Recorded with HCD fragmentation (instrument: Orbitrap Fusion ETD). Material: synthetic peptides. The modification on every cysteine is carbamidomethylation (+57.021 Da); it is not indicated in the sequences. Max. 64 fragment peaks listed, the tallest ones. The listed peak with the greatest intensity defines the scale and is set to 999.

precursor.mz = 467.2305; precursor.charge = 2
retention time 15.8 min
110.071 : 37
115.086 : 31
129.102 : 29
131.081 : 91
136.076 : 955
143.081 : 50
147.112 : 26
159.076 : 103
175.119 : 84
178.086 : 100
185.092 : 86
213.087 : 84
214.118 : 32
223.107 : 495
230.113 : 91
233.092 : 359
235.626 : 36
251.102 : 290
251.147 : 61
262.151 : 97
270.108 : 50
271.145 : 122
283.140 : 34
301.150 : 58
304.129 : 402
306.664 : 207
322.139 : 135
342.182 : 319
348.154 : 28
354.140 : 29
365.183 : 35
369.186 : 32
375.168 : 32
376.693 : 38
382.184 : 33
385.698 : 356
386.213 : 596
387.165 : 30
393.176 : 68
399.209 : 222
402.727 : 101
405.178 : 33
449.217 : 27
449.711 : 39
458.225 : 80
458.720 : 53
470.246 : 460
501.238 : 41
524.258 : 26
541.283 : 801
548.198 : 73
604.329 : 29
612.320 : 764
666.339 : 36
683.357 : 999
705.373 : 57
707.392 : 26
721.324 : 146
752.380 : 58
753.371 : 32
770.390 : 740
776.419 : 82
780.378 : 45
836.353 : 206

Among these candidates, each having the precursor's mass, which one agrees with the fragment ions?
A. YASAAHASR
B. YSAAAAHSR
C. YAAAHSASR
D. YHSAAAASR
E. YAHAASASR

Best fit: B

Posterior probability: 99%
Ion assignments: {"imm(H)": 110.07, "internal AA-CO": 115.09, "internal SA-CO": 131.08, "imm(Y)": 136.08, "internal AA": 143.08, "internal SA": 159.08, "y1": 175.12, "internal AAA": 214.12, "a2": 223.11, "internal SAA": 230.11, "b2-H2O": 233.09, "y4++": 235.63, "b2": 251.10, "y2": 262.15, "y5++": 271.15, "internal SAAA": 301.15, "b3-H2O": 304.13, "y6++": 306.66, "b3": 322.14, "y7++": 342.18, "a4": 365.18, "b4-H2O": 375.17, "y8-H2O++": 376.69, "y3-NH3": 382.18, "y8++": 385.70, "b4": 393.18, "y3": 399.21, "p-H2O++": 458.23, "p-NH3++": 458.72, "y4": 470.25, "y5-NH3": 524.26, "y5": 541.28, "y6": 612.32, "y7": 683.36, "y8-H2O": 752.38, "y8-H2O M+1": 753.37, "y8": 770.39}